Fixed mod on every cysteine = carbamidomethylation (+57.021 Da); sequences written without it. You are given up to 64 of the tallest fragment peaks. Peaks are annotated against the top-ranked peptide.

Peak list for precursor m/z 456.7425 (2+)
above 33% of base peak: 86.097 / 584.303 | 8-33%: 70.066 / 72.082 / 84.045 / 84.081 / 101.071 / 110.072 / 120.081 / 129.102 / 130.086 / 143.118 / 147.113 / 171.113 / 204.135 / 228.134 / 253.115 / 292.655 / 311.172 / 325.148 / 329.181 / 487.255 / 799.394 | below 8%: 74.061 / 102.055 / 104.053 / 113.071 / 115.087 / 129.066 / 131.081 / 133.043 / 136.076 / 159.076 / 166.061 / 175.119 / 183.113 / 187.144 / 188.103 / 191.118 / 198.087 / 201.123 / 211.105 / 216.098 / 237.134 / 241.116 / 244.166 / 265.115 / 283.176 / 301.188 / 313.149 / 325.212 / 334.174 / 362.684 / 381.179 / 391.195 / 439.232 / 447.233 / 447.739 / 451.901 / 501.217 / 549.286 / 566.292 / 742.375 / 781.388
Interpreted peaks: y1 +K 147.11, y2 +G 204.14, y5 +PAD 487.26, y6 +P 584.30, y6^2 292.66, y8 +GT 742.38, y9 +G 799.39, b2 +LG 171.11, b3 +G 228.13, b4 +T 329.18, y1-H2O 129.10, y1-NH3 130.09, y6-H2O 566.29, y7-H2O^2 334.17, y8-H2O^2 362.68, y9-H2O 781.39, y9-H2O^2 391.20, b4-H2O 311.17, a2 143.12, a4 301.19, prec-H2O^2 447.74, internal GT-CO 131.08, internal GT 159.08, internal GGT-H2O 198.09, internal GGT 216.10, internal GGTP 313.15, internal PPAD 381.18, immonium P 70.07, immonium T 74.06, immonium K-NH3 84.08, immonium L/I 86.10
Rank 1: LGGTPPADGK, probability 99%
Theoretical neutral mass: 911.4712 Da | Mass error: -0.9 ppm | Bonds covered: 7 of 9 | From protein: Zinc finger and BTB domain-containing protein 9 (ZBTB9, Q96C00) | Protein positions: 373-382 | Measured neutral mass: 911.470 Da

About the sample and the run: The sample originates from Homo sapiens. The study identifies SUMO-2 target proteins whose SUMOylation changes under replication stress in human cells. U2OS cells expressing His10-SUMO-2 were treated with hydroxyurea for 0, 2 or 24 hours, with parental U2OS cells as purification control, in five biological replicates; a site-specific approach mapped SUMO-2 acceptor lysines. Experimental condition: strain: U2OS; treatment: hydroxyurea; time: 2 h; extract: His10-SUMO-2 conjugate purification (denaturing). The protease used was trypsin. Peptide fragmentation: HCD.